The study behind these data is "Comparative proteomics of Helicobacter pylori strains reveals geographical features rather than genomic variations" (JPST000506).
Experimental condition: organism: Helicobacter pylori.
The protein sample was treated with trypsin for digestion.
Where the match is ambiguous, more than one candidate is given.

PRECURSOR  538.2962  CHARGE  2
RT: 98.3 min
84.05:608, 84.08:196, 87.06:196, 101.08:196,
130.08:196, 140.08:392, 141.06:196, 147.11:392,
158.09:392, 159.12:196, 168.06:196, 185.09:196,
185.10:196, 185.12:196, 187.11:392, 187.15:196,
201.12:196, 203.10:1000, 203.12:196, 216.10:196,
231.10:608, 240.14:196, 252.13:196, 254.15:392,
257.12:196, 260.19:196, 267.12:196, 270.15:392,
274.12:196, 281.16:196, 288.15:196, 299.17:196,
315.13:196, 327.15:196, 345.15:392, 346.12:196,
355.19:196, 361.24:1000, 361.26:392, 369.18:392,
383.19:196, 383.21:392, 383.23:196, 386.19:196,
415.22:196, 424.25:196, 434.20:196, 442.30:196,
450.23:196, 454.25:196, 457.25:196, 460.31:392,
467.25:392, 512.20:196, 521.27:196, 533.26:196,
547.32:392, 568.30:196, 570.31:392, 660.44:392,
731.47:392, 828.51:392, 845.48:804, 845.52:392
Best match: TENALSVTLK
Confidence: 0.65
Also possible: TENAISVTLK 0.30
The sequence fits with Ile and with Leu.
Neutral mass: 1074.578 Da
Peak identities (first sequence): 84.08 imm(K-NH3), 87.06 imm(N), 130.08 y1-NH3, 147.11 y1, 203.10 a2, 231.10 b2, 260.19 y2, 299.17 internal-NAL, 315.13 internal-ENA, 345.15 b3, 361.24 y3, 442.30 y4-H2O, 460.31 y4, 547.32 y5, 660.44 y6, 731.47 y7, 828.51 y8-NH3, 845.52 y8